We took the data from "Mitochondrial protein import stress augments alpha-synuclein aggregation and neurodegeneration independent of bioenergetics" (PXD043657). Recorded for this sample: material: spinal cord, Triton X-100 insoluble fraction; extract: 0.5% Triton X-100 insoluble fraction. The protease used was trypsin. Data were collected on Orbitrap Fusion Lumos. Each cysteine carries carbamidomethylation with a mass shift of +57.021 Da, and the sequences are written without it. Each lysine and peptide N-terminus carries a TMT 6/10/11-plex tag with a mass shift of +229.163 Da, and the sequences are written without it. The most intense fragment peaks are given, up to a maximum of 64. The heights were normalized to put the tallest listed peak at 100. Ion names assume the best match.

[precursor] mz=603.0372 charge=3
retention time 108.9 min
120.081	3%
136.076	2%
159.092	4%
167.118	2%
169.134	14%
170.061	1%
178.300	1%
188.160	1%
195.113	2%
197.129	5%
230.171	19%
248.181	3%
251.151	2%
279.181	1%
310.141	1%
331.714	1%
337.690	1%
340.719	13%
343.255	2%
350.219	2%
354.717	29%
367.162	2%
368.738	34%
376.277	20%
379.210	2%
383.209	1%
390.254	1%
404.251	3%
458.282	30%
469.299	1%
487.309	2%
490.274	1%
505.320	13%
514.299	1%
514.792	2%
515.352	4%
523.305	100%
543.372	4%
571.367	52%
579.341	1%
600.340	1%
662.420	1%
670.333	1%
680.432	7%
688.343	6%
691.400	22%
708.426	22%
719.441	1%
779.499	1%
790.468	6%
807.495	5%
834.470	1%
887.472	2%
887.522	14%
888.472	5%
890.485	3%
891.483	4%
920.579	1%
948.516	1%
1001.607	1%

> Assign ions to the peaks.
159.092: imm(W), 169.134: internal-PV-CO, 197.129: internal-PV, 230.171: tag ion, 251.151: internal-LH, 337.690: y3-NH3++, 343.255: b1, 350.219: internal-LHV, 354.717: b4++, 376.277: y1, 383.209: internal-PVW, 404.251: b5++, 458.282: b2, 487.309: y2-H2O, 505.320: y2, 543.372: a3, 571.367: b3, 680.432: a4, 691.400: y3, 708.426: b4, 779.499: a5, 790.468: y4, 807.495: b5, 887.522: y5, 920.579: b6

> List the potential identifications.
LDLHVIPVWEK - almost certain

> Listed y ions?
y1, y2, y3, y4 and y5.

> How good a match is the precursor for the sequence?
Calculated m/z: 603.0343; error: +4.9 ppm.